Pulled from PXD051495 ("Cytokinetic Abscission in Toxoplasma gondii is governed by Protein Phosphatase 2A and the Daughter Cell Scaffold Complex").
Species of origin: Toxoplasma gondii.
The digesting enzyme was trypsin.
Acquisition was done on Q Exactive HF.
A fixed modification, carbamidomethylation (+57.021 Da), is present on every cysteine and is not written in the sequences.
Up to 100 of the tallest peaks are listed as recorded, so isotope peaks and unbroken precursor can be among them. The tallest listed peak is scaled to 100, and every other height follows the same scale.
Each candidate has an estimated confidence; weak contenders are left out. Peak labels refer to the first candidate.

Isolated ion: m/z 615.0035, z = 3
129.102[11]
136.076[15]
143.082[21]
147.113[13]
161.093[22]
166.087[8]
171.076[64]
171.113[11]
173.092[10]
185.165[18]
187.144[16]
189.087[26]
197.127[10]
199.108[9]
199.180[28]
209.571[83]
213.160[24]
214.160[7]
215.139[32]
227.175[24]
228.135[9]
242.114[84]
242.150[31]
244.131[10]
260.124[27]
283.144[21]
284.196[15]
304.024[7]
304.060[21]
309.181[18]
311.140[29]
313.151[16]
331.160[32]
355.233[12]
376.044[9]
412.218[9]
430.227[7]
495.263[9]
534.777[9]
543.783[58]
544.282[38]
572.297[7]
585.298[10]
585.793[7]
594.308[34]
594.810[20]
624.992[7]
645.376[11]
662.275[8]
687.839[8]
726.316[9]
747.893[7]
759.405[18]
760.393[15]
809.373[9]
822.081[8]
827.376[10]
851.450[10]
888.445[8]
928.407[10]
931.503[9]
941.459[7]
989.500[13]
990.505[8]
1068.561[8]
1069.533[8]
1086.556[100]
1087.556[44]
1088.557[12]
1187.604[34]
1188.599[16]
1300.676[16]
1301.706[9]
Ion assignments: 129.10 y1-H2O, 143.08 internal-AA, 147.11 y1, 161.09 a2, 171.08 b2-H2O, 171.11 internal-AV, 173.09 internal-TA, 185.17 internal-VI-CO, 187.14 internal-LT-CO, 189.09 b2, 197.13 internal-LT-H2O, 199.11 internal-TP, 199.18 internal-IL-CO, 213.16 internal-VI, 215.14 internal-LT, 227.18 internal-IL, 242.11 b3-H2O, 242.15 internal-AAV, 244.13 internal-TAA, 260.12 b3, 284.20 internal-AVI, 313.15 b4-H2O, 331.16 b4, 355.23 internal-AAVI, 412.22 b5-H2O, 430.23 b5, 495.26 y8²⁺, 534.78 y9-H2O²⁺, 543.78 y9²⁺, 544.28 y9²⁺ 13C, 585.30 y10-H2O²⁺, 585.79 y10-NH3²⁺, 594.31 y10²⁺, 594.81 y10²⁺ 13C, 645.38 y5, 726.32 internal-PTENHF, 759.41 y6, 888.45 y7, 989.50 y8, 990.51 y8 13C, 1068.56 y9-H2O, 1069.53 y9-NH3, 1086.56 y9, 1087.56 y9 13C, 1088.56 y9 13C2, 1187.60 y10, 1188.60 y10 13C, 1300.68 y11
Top hit: STAAVILTPTENHFTLK
Confidence: 99%
Lower-ranked matches: n/a
Mods: none | Molecular formula: C83H135N21O26 | Monoisotopic mass: 1841.9887 Da | Mass error: -0.0 ppm | Intensity explained: 75% | Bonds covered: 12 of 16 | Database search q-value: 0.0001